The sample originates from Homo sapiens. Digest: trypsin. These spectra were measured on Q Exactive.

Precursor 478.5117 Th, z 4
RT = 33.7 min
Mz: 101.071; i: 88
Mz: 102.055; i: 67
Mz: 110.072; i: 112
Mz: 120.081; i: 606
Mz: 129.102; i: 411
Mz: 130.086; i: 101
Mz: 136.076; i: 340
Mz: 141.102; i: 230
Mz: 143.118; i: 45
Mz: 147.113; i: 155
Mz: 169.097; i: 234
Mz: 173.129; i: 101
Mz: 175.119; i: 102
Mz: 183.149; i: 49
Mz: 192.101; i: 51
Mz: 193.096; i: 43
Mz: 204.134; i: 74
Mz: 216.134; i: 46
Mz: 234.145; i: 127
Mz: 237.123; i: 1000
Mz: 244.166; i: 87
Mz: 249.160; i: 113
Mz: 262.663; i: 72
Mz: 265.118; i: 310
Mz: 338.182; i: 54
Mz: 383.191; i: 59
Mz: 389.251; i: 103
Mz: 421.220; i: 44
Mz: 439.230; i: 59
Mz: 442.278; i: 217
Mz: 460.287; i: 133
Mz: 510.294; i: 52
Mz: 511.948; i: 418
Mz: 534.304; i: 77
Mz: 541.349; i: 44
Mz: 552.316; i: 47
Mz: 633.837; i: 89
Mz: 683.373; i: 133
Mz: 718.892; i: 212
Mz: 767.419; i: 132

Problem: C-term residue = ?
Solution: Residue: lysine (K).

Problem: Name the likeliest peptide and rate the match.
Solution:
1. TYLPAVDEKLRDLYSK [0.99]

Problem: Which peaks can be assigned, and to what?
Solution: 147.113 -> y1; 234.145 -> y2; 510.294 -> y4; 633.837 -> y10²⁺; 683.373 -> y11²⁺; 718.892 -> y12²⁺; 767.419 -> y13²⁺; 511.948 -> y13³⁺; 265.118 -> b2; 129.102 -> y1-H2O; 130.086 -> y1-NH3; 216.134 -> y2-H2O; 237.123 -> a2; 141.102 -> int PA-CO; 169.097 -> int PA; 383.191 -> int PAVD; 102.055 -> immonium E; 136.076 -> immonium Y